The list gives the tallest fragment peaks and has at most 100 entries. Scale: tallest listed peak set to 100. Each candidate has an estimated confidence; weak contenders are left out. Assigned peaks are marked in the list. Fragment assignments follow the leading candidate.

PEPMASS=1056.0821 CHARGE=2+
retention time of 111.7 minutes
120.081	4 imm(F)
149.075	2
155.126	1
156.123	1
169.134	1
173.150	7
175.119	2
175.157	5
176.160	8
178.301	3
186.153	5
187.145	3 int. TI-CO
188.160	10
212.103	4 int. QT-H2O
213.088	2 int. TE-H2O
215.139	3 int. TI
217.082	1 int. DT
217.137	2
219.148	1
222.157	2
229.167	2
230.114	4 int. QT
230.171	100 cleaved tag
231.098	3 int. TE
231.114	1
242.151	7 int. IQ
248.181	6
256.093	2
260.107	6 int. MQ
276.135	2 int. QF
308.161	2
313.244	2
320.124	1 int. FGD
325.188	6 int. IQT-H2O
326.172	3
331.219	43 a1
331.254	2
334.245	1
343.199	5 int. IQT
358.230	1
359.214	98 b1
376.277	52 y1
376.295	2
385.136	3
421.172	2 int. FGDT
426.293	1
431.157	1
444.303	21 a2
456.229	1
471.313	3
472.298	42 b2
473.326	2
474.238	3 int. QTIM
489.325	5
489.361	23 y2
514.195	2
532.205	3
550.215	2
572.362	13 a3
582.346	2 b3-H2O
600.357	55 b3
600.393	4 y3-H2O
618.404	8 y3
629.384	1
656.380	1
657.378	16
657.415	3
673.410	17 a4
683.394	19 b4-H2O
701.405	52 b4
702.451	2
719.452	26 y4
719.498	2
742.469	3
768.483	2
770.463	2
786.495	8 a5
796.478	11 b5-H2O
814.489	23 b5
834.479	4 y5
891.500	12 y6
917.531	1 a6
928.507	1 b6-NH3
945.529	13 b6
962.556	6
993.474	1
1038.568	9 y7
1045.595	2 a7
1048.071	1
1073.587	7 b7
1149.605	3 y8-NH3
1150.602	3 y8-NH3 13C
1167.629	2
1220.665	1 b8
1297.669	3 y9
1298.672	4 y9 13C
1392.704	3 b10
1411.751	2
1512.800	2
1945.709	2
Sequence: (tmt)-EIQTIMQFGDTEIK(tmt) 0.99
Mods: a TMT 6/10/11-plex tag on the N-terminus and a TMT 6/10/11-plex tag on K14
Calculated mass: 2110.1386 Da
Mass error: +5.2 ppm
Share of listed intensity explained: 83%
Bonds covered: 13 of 13
Order not fixed by the main ion series: none

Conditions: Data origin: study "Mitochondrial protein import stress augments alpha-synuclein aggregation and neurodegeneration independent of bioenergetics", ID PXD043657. In terms of species, the sample is from Mus musculus. Cleavage enzyme: trypsin. Acquisition instrument: Orbitrap Fusion Lumos.